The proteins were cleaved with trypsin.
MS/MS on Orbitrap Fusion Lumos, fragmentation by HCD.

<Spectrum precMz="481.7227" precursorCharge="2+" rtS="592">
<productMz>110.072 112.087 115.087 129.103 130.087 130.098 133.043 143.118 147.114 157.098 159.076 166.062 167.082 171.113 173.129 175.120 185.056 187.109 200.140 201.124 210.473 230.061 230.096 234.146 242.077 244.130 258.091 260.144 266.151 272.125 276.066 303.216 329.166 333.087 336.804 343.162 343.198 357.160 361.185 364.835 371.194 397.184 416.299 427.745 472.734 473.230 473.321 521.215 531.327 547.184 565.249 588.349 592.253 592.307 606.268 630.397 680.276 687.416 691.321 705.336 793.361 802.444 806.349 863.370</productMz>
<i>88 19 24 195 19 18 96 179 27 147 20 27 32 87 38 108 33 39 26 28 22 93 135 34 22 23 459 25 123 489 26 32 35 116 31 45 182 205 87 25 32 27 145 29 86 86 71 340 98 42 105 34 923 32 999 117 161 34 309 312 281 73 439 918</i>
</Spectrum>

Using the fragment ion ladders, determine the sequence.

The precursor, m/z 481.7227 with charge state 2+, has neutral mass 961.431 Da.

y ions: C-terminus first, starting mass water plus a proton (19.018):
y1 175.120: +156.102 = R
y 361.185: +186.065 = possibly W, or A + D, or E + G
y 521.215: +160.030 = C(+57.02)
y 592.253: +71.038 = A
y 691.321: +99.068 = V
y 806.349: +115.028 = D
y 863.370: +57.021 = G
From the end of the y ladder to the whole peptide (MH+): 99.07 = V

The b series is read from the N-terminus and starts from a proton (1.007):
b 157.098: +156.091 = possibly R, or G + V
b 272.125: +115.027 = D
b 371.194: +99.069 = V

These singly charged ions give only part of the sequence: VGDVAC[Carbamidomethyl][186.065]R.

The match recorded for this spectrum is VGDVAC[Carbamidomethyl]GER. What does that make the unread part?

GE weighs 186.064, for the gap of 186.065.
Peptide mass: 961.429 Da (calculated).

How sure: 0.99
Ions assigned:
ion	m/z
y1	175.120
y3	361.185
y4	521.215
y5	592.253
y6	691.321
y7	806.349
y8	863.370
b2	157.098
b3	272.125
b4	371.194
a2	129.103
a3	244.130
a4	343.198
internal VA-28	143.118
internal VA	171.113
internal GDVA	343.162
immonium R-17	112.087
immonium C(cam)	133.043